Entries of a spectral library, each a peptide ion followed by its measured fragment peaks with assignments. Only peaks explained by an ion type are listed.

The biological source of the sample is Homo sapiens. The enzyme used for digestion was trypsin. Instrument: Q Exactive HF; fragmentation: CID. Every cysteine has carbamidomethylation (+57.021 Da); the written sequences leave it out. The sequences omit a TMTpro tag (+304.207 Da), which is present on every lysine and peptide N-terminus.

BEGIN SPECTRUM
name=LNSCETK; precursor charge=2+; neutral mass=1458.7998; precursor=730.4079
390.308/18 a(1)
418.298/52 b(1)
552.354/56 y(2)
619.366/22 b(3)
681.400/25 y(3)
841.447/24 y(4)
908.441/47 b(5)
928.481/47 y(5)
1009.463/36 b(6)
1042.527/100 y(6)
1043.546/17 y(6) isotope
END SPECTRUM
Reliability: 99%

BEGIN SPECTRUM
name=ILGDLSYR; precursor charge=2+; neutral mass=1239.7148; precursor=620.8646
390.296/7 a(1)
418.305/18 b(1)
425.219/2 y(3)
520.296/2 y(4)-H2O
521.293/2 y(4)-NH3
531.374/8 b(2)
538.311/100 y(4)
588.425/2 b(3)
611.875/7 precursor-H2O++
636.302/2 y(5)-NH3
653.329/1 y(5)
703.423/93 b(4)
710.341/7 y(6)
816.530/7 b(5)
823.442/21 y(7)
885.553/5 b(6)-H2O
903.551/8 b(6)
1048.596/5 b(7)-H2O
1066.605/4 b(7)
1067.594/1 b(7) isotope
END SPECTRUM
Reliability: 99%